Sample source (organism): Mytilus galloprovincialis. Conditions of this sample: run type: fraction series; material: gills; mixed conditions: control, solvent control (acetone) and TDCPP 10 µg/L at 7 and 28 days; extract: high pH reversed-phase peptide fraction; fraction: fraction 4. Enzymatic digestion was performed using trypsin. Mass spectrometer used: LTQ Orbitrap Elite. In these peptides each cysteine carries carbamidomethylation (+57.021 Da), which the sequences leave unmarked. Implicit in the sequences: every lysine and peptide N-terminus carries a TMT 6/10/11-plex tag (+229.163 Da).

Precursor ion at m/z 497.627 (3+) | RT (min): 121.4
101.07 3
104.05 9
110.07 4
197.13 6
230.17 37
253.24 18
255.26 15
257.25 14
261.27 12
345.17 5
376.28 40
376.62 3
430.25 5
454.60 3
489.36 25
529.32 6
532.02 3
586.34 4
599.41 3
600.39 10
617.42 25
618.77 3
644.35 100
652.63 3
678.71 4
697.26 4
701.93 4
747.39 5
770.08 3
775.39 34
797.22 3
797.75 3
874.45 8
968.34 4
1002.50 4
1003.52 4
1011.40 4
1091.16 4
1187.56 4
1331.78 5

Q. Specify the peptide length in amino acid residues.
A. 9 residues in total.

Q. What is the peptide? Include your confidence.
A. AEVDMVQIK
Assignment confidence: very high

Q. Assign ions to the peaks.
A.
- y1, 376.28
- y2, 489.36
- y3, 617.42
- b2, 430.25
- b3, 529.32
- b4, 644.35
- b5, 775.39
- b6, 874.45
- y3-H2O, 599.41
- y3-NH3, 600.39
- a5, 747.39
- Q immonium, 101.07
- M immonium, 104.05
- cleaved tag, 230.17